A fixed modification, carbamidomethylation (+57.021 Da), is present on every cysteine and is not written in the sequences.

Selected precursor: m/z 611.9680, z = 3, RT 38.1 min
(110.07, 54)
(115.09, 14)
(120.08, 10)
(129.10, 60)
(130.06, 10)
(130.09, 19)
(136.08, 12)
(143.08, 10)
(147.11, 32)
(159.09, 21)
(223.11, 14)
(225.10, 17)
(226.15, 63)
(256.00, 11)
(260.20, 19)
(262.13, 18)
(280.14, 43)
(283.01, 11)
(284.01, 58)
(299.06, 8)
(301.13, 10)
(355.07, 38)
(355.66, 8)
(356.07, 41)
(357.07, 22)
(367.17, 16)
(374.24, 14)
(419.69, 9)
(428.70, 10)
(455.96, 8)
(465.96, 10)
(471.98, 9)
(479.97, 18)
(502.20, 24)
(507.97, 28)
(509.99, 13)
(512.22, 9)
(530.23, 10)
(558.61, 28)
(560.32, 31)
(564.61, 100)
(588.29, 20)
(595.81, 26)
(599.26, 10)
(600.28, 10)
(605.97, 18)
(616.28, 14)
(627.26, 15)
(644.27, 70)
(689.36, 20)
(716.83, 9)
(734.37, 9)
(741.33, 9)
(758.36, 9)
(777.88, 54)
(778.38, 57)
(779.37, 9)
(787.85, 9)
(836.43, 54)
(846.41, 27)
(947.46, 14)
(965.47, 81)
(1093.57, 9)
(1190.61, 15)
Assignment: AAHSYNPKEFEWNLK
Est. probability: 0.99
Formula: C85H120N22O24
Cleavages seen: 14 of 14
Organism: Homo sapiens
Precursor neutral mass: 1832.882 Da
Identified fragments: 147.11 y1, 260.20 y2, 374.24 y3, 560.32 y4, 689.36 y5, 836.43 y6, 965.47 y7, 1093.57 y8, 1190.61 y9, 595.81 y9++, 734.37 y11++, 777.88 y12++, 846.41 y13++, 564.61 y13+++, 588.29 y14+++, 143.08 b2, 280.14 b3, 367.17 b4, 530.23 b5, 644.27 b6, 741.33 b7, 787.85 b13++, 129.10 y1-H2O, 130.09 y1-NH3, 947.46 y7-H2O, 262.13 b3-H2O, 512.22 b5-H2O, 115.09 a2, 616.28 a6, 605.97 precursor-H2O+++, 225.10 int HS, 226.15 int PK, 301.13 int WN, 110.07 imm. H, 120.08 imm. F, 136.08 imm. Y, 159.09 imm. W, 778.38 y12++ isotope

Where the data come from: organism=Homo sapiens. The protein sample was treated with trypsin for digestion. Frag. method: HCD.